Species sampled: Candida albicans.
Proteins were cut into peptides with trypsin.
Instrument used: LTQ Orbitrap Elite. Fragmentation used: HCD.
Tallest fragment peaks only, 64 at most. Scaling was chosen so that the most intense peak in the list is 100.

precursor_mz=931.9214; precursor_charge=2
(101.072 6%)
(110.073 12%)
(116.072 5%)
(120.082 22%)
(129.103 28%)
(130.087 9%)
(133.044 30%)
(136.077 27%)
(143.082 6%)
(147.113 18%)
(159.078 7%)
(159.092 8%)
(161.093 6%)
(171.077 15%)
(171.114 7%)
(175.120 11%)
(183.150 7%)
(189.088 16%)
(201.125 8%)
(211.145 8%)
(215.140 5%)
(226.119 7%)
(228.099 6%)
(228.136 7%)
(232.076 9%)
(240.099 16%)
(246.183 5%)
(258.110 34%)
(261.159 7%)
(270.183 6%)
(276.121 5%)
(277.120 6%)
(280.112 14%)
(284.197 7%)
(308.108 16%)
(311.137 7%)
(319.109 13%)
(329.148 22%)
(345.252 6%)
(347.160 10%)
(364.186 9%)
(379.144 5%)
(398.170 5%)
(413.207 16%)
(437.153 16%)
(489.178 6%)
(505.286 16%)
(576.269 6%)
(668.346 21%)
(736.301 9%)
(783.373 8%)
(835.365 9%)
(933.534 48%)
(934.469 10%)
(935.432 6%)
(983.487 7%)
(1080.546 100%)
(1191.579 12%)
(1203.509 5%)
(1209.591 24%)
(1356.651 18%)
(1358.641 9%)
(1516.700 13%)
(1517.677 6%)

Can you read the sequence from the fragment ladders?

The precursor at m/z 931.9214, charge 2+, has a neutral mass of 1861.828 Da.

From the C-terminus, the y series, with water plus one proton (19.018) as its origin:
y1 147.113: +128.095 = K
y2 246.183: +99.070 = V
y3 345.252: +99.069 = V
y4 505.286: +160.034 = C(+57.02)
y5 668.346: +163.060 = Y
y6 783.373: +115.027 = D
y8 983.487: +200.114 = a gap that could be L/I + S, or T + V
y9 1080.546: +97.059 = P
y10 1209.591: +129.045 = E
y11 1356.651: +147.060 = F
y12 1516.700: +160.049 = C(+57.02)
Delta mass, final y ion to intact peptide (MH+): 346.14 = a stretch that the mass alone does not identify

Beginning at a proton (1.007), read the b ions from the N-terminus:
b2 189.088: +188.081 = a gap that could be G + M, or S + T
b3 276.121: +87.033 = S
b4 347.160: +71.039 = A

Combined: [188.081 Da]SAC[Carbamidomethyl]FEP[200.114 Da]DYC[Carbamidomethyl]VVK. These steps give only the mass of each gap.

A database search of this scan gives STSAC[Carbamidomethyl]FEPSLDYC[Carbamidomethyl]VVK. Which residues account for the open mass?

188.081 = ST (calculated 188.080)
200.114 = SL (calculated 200.116)
Whole peptide: calculated 1861.823 Da, measured 1861.828.

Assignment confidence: 99%
Annotation:
- 1080.55: y9
- 258.11: b3-H2O
- 133.04: Imm-C(cam)
- 129.10: y1-H2O
- 136.08: Imm-Y
- 1209.59: y10
- 329.15: b4-H2O
- 120.08: Imm-F
- 668.35: y5
- 1356.65: y11
- 147.11: y1
- 413.21: internal PSLD
- 308.11: internal C[Carbamidomethyl]F
- 505.29: y4
- 437.15: internal C[Carbamidomethyl]FE
- 189.09: b2
- 171.08: b2-H2O
- 280.11: internal C[Carbamidomethyl]F-CO
- 319.11: internal SAC[Carbamidomethyl]
- 1516.70: y12
- 1191.58: y10-H2O
- 347.16: b4
- 232.08: internal AC[Carbamidomethyl]
- 736.30: internal PSLDYC[Carbamidomethyl]
- 130.09: y1-NH3
- 783.37: y6
- 201.13: internal SL
- 983.49: y8
- 159.08: internal SA
- 277.12: internal FE
- 489.18: b5-H2O
- 576.27: internal PSLDY
- 345.25: y3
- 161.09: a2
- 379.14: internal AC[Carbamidomethyl]F
- 276.12: b3
- 246.18: y2